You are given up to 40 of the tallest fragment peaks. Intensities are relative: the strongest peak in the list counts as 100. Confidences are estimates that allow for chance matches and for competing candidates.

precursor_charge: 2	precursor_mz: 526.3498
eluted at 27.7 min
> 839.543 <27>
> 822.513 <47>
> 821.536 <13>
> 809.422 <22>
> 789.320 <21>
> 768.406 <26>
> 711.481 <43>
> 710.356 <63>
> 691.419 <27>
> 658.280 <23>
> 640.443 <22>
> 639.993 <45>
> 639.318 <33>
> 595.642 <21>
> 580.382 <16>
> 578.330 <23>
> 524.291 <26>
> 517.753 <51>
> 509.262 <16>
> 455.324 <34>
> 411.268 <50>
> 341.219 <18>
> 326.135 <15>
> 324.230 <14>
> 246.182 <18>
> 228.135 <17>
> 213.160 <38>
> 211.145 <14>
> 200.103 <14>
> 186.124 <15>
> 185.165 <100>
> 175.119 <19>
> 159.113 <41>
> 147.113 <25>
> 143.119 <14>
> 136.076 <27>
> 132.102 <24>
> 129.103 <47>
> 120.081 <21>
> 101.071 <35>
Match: IVQAGKPLLI, probability 99%
Molecular formula: C50H90N12O12; Share of listed intensity explained: 35%; Bonds covered: 5 of 9; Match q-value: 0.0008; Source protein: Chaperonin GroEL (groEL, A0A1M6E6S5); Protein positions: 239-248; Precursor neutral mass: 1050.685 Da; Stretches of unproven order: I1-V2, G5-K6, P7-L9
Labelled peaks:
132.10	y1
455.32	y4
640.44	y6
711.48	y7
839.54	y8
213.16	b2
341.22	b3
822.51	y8-17
185.17	a2
324.23	internal-PLL
101.07	imm Q

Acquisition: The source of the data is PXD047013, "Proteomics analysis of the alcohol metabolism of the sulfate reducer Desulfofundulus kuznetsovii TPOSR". The sample was prepared from Desulfofundulus sp. TPOSR. Recorded for this sample: strain: TPOSR (DSM 110707); genome: GCF_011393055.1; material: cells; treatment: lactate (20 mM) as electron donor; time: mid-exponential phase. enzyme=trypsin. Fragmentation: HCD; instrument: Orbitrap Exploris 480.